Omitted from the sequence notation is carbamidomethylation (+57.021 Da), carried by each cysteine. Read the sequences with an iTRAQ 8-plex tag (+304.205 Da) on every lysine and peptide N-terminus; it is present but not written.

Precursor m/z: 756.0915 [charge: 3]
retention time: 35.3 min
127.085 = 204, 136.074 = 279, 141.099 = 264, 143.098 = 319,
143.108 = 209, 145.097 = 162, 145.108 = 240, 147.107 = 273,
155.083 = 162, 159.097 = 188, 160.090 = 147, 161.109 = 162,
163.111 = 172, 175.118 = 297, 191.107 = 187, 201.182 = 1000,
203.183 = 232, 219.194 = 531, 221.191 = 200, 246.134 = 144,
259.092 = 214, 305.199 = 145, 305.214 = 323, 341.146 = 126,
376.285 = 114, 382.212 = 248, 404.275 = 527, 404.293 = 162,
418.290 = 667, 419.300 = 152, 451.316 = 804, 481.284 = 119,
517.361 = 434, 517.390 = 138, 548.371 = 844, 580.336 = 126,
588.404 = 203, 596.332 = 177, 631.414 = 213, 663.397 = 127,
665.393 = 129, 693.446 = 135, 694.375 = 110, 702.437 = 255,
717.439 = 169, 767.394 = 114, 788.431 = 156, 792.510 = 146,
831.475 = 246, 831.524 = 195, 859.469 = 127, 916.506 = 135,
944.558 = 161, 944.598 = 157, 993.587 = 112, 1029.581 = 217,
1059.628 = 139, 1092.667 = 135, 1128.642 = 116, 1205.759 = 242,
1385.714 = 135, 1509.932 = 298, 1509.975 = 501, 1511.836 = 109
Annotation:
451.316	y1
548.371	y2
663.397	y3
404.275	b1
517.361	b2
631.414	b3
702.437	b4
831.475	b5
944.558	b6
376.285	a1
Candidate peptides:
  VINAELCLDGTLDPK (prob. 99%)
Chemical formula: C85[13C]14H168N24[15N]2O31S
Precursor error: +1.2 ppm
Explained intensity: 24%
Bond coverage: 9 of 14
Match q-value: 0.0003
From protein: Subtilisin-like protease SBT5.3 (Ahy_B04g069032, A0A444ZBE7)
Taxon: Arachis hypogaea
Precursor neutral mass: 2265.253 Da

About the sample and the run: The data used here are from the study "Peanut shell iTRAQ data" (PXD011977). Organism(s): Arachis hypogaea. Conditions of this sample: run type: fraction series; material: shell; extract: high-pH reversed-phase peptide fraction; itraq channels: mixed treatment conditions. The proteins underwent trypsin digestion. MS used: TripleTOF 5600.